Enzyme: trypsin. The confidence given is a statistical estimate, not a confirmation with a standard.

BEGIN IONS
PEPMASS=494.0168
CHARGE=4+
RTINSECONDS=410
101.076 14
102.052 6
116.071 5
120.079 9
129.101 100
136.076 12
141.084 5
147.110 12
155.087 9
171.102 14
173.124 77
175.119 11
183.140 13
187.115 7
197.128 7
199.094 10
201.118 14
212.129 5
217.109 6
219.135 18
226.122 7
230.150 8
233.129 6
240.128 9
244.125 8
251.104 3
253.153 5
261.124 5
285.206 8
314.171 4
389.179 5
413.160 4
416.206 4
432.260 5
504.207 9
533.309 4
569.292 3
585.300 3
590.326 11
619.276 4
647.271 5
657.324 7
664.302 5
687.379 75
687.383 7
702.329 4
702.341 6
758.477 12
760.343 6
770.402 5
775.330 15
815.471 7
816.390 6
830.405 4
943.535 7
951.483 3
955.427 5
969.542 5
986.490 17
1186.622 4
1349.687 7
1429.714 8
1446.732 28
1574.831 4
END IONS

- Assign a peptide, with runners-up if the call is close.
  SIPTKPYQDQKPGTSGLR (prob. 99%)

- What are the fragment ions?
  687.38 (y7), 1446.73 (y13), 136.08 (immonium Y), 590.33 (y6), 175.12 (y1), 504.21 (internal PYQD), 1429.71 (y13-NH3), 943.54 (y9), 815.47 (y8), 1349.69 (y12), 770.40 (b7-NH3), 432.26 (y4), 1574.83 (y14), 533.31 (y5), 1186.62 (y11), 585.30 (y11-NH3^2)

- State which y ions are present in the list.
  y1, y4, y5, y6, y7, y8, y9, y11, y12, y13 and y14.

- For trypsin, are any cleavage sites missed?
  No missed cleavages.